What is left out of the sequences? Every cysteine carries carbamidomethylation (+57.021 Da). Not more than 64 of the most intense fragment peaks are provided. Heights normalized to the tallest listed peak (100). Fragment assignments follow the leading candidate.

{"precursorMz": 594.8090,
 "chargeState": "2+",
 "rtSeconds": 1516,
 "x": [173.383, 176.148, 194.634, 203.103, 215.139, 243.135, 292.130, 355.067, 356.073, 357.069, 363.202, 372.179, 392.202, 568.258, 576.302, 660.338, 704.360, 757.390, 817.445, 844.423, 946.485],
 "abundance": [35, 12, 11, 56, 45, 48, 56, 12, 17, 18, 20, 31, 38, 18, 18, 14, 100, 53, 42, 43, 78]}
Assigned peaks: y6 = 576.302, y8 +GA = 704.360, y9 +L = 817.445, y10 +E = 946.485, b2 +LE = 243.135, b3 +E = 372.179, a2 = 215.139
Leading candidate: LEELGAGEGSVK, probable
Modifications: none | Theoretical neutral mass: 1187.6034 Da | Error: +0.1 ppm | Share of listed intensity explained: 47% | Cleavages seen: 4 of 11 | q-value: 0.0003 | Protein match: Leucine--tRNA ligase (leuS, A0A0D8FV22) | Taxon: Ferrimicrobium acidiphilum | Residues whose order the peaks leave open: L1-E2, G5-A6, G7-K12

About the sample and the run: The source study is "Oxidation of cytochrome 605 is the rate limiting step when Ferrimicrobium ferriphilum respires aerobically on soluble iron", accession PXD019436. The sample originates from Ferrimicrobium acidiphilum DSM 19497. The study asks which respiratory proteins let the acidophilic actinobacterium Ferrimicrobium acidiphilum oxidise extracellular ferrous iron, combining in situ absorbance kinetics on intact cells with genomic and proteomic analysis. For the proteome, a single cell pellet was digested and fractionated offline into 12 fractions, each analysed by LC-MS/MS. Proteolysis was carried out with trypsin. Recorded with HCD fragmentation (instrument: Orbitrap Fusion).